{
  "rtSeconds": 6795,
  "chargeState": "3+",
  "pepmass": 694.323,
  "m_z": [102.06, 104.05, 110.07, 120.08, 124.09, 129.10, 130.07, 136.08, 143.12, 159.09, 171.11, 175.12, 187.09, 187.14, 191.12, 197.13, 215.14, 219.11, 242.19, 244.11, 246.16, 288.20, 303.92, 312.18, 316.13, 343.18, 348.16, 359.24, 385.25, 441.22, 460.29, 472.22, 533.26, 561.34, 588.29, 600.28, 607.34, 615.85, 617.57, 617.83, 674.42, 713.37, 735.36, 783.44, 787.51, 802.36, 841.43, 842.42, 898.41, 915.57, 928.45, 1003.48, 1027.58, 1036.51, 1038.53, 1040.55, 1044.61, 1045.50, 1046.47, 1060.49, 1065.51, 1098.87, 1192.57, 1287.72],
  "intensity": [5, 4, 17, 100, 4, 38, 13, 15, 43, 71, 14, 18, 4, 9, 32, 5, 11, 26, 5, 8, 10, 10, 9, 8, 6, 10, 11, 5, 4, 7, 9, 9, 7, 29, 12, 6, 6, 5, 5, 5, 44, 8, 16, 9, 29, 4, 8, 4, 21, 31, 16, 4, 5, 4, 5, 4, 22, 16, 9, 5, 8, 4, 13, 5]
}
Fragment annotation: 175.12 y1 +R, 312.18 y2 +H, 441.22 y3 +E, 588.29 y4 +F, 735.36 y5 +F, 1192.57 y8 +FFY, 219.11 b2 +FA, 348.16 b3 +E, 191.12 a2, 102.06 E immonium, 110.07 H immonium, 120.08 F immonium, 136.08 Y immonium
First choice: FAELENNAFFYFFEHR, near certain, 99%
Modified residues: none | Calculated mass: 2079.9479 Da | Intensity explained: 31% | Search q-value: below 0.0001 | Species: Mus musculus | Neutral mass: 2079.947 Da | Residues the ladder does not order: F1-A2, L4-A8, F9-Y11

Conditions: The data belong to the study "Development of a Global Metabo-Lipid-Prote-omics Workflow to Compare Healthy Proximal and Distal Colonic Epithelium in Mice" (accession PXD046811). Sample organism: Mus musculus. enzyme=trypsin. How were the spectra acquired? On Q Exactive HF-X, using HCD.